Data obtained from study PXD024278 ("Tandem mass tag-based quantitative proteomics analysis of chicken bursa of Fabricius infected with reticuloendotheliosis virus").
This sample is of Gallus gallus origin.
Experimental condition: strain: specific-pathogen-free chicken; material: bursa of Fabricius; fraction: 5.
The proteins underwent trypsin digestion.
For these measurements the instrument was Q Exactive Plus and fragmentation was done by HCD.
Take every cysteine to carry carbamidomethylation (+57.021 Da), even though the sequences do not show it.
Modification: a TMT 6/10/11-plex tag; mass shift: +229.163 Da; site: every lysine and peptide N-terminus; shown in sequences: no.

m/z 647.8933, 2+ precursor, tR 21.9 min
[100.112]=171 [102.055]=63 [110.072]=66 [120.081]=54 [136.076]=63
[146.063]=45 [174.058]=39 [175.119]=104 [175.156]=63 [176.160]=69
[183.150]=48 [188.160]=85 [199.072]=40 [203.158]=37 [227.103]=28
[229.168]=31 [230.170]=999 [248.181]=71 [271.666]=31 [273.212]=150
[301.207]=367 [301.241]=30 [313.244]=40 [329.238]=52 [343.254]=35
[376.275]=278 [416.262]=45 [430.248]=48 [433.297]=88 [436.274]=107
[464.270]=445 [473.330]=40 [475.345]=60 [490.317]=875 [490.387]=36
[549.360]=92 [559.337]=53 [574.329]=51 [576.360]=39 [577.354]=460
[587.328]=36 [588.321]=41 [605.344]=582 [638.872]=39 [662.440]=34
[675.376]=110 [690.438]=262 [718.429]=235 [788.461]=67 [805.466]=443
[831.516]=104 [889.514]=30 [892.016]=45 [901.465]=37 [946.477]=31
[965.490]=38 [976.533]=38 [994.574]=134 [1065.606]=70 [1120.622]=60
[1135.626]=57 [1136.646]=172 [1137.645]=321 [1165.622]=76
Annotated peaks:
y1: 376.275
y2: 433.297
y3: 490.317
y4: 605.344
y5: 718.429
y6: 831.516
y6²⁺: 416.262
y7: 994.574
b1: 301.207
b2: 464.270
b3: 577.354
b4: 690.438
b5: 805.466
y4-NH3: 588.321
a1: 273.212
a2: 436.274
a3: 549.360
a4: 662.440
immonium Y: 136.076
whole tag: 230.170
Possible peptides:
- AYLLN[+0.9840]GGK (prob. 99%)
Modified residues: deamidation on N5; Formula: C54[13C]8H101N11[15N]2O16; Calculated mass: 1293.7698 Da; Bonds covered: 7 of 7; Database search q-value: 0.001; Precursor neutral mass: 1293.772 Da